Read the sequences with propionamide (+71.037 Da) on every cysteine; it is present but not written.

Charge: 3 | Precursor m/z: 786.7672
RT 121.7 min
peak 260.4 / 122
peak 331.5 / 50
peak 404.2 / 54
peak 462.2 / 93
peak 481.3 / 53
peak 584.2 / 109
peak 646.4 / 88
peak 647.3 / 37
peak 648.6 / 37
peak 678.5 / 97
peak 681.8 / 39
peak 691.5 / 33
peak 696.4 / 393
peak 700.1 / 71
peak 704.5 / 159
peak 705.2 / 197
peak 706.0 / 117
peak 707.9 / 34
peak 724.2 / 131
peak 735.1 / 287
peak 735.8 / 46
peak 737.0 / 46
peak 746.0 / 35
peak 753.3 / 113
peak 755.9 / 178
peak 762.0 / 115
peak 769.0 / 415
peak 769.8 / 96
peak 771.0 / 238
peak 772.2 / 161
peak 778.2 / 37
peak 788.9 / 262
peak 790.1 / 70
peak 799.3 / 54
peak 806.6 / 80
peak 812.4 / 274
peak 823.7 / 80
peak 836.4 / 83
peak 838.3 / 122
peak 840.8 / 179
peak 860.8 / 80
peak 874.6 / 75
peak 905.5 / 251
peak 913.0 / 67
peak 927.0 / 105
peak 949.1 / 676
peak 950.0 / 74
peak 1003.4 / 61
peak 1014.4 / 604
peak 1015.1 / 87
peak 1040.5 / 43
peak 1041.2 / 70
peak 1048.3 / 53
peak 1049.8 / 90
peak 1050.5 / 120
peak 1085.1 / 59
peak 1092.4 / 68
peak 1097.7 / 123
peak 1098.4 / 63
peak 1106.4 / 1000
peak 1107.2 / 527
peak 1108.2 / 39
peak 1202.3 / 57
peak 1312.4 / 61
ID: LRDQDGVVAIVGSVLTGESMAIK (confidence 0.99)
PTMs: none
Chemical formula: C101H176N28O34S
Mass error: +7.3 ppm
Backbone bonds with an ion: 12 of 22
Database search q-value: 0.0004
Protein match: Amino acid-binding protein (CPZ25_019040, A0A4P9CEZ6)
Position in protein: 98-120
Measured neutral mass: 2357.280 Da
Stretches of unproven order: L1-I10, G12-S13
Fragment matches: y4 (462.2), b11++ (584.2), y13++ (646.4), b14-H2O++ (696.4), b14++ (705.2), y7 (735.1), b15-NH3++ or b15-H2O++ (753.3), b15++ (762.0), b16++ (812.4), y8 (836.4), b17++ (840.8), b18++ (905.5), b19++ (949.1), b20++ (1014.4), y10 (1048.3), b21++ (1049.8), b22++ (1106.4)

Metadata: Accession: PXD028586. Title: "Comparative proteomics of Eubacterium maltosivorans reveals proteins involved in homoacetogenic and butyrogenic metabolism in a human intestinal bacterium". The sample was sourced from Eubacterium maltosivorans. Eubacterium maltosivorans, a human intestinal acetogen, was grown on lactate plus acetate, on H2/CO2, or on glucose to find proteins involved in lactate use and in the Wood-Ljungdahl pathway. Cell proteomes from each growth condition (three biological replicates each) were compared. Conditions of this sample: material: cells; time: late exponential phase. Peptides were produced with trypsin as the protease. The mass spectrometer used was LTQ Orbitrap, with CID as the fragmentation method. Fragment masses are of low resolution, good to about 0.5 m/z.